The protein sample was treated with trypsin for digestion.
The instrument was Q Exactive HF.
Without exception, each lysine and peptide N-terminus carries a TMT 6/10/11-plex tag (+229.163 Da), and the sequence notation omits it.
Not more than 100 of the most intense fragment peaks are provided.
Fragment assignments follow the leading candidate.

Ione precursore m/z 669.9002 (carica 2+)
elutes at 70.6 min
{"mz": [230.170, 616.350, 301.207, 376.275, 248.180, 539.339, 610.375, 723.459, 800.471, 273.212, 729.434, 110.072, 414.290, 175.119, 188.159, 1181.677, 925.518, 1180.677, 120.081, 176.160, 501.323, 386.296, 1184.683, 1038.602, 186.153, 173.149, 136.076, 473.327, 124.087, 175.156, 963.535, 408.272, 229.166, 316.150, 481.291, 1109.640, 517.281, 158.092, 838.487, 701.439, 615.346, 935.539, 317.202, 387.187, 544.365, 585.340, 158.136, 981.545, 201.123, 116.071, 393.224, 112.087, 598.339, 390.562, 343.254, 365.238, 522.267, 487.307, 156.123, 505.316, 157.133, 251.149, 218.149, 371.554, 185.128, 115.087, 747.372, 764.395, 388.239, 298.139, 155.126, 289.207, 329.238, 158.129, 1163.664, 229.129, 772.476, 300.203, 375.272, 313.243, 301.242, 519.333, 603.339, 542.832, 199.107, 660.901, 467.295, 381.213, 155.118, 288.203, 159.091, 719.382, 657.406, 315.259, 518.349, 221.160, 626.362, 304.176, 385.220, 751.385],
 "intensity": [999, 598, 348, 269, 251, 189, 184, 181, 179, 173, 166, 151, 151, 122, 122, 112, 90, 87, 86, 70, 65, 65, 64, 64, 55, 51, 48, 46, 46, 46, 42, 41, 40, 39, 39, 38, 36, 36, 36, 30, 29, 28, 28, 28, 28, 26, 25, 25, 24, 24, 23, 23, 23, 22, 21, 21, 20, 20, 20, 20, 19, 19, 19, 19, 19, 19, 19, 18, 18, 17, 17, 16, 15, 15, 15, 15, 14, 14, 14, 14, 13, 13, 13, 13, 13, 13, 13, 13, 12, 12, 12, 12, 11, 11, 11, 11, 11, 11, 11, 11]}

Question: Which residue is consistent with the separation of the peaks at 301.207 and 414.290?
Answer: The gap comes to 113.083. The residue that fits is leucine or isoleucine (L/I), residue mass 113.084.

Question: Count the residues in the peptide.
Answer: Peptide length = 8 residues.

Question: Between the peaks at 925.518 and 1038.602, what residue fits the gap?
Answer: That is a gap of 113.084, so it matches leucine or isoleucine (L/I) (residue mass 113.084).

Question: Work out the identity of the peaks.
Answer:
- imm. Y, 136.076
- internal IA-28, 157.133
- internal IA, 185.128
- internal LS, 201.123
- intact tag, 230.170
- a1, 273.212
- internal LSD-18, 298.139
- b1, 301.207
- internal LSD, 316.150
- y1, 376.275
- a2, 386.296
- internal SDIA, 387.187
- b2, 414.290
- a3, 473.327
- b3, 501.323
- y2, 539.339
- b4-18, 598.339
- y3, 610.375
- b4, 616.350
- precursor-18^2+, 660.901
- a5, 701.439
- y4, 723.459
- b5, 729.434
- a6, 772.476
- b6, 800.471
- y5, 838.487
- y6, 925.518
- a7, 935.539
- b7, 963.535
- y7, 1038.602

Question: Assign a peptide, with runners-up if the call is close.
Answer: ALSDIAYK (prob. 0.99)
Likely co-fragmented peptide: SAETEKEMATMKEEFAR [z=4] - y1 175.119, b2 388.239, y3 393.224, b3 517.281, y4 522.267, b5 747.372